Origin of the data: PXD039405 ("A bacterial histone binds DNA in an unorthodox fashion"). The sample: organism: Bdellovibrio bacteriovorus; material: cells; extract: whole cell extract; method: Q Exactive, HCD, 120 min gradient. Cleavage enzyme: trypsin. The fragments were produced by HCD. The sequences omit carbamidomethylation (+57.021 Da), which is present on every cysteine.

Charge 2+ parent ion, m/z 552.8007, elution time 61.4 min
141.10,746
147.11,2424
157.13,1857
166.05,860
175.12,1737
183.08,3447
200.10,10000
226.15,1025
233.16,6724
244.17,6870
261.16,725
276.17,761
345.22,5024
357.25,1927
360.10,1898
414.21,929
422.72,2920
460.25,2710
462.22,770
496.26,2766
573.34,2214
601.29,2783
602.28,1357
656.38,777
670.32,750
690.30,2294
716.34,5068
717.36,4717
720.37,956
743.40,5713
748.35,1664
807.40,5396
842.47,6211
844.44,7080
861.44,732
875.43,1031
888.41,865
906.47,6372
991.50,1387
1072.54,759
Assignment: LFKDEDLPK
Confidence in the match: 0.99
Modified residues: none
Theoretical neutral mass: 1103.5863 Da
Explained intensity: 39%
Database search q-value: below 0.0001
Stretches of unproven order: D4-D6
Fragment assignments:
141.10,746 = unassigned
147.11,2424 = y1
157.13,1857 = unassigned
166.05,860 = unassigned
175.12,1737 = unassigned
183.08,3447 = unassigned
200.10,10000 = unassigned
226.15,1025 = y2-H2O
233.16,6724 = a2
244.17,6870 = y2
261.16,725 = b2
276.17,761 = unassigned
345.22,5024 = unassigned
357.25,1927 = y3
360.10,1898 = internal DED
414.21,929 = y7-NH3 2+
422.72,2920 = y7 2+
460.25,2710 = unassigned
462.22,770 = unassigned
496.26,2766 = y8 2+
573.34,2214 = unassigned
601.29,2783 = unassigned
602.28,1357 = unassigned
656.38,777 = unassigned
670.32,750 = unassigned
690.30,2294 = unassigned
716.34,5068 = y6
717.36,4717 = unassigned
720.37,956 = unassigned
743.40,5713 = unassigned
748.35,1664 = b6
807.40,5396 = unassigned
842.47,6211 = unassigned
844.44,7080 = y7
861.44,732 = b7
875.43,1031 = unassigned
888.41,865 = unassigned
906.47,6372 = unassigned
991.50,1387 = y8
1072.54,759 = unassigned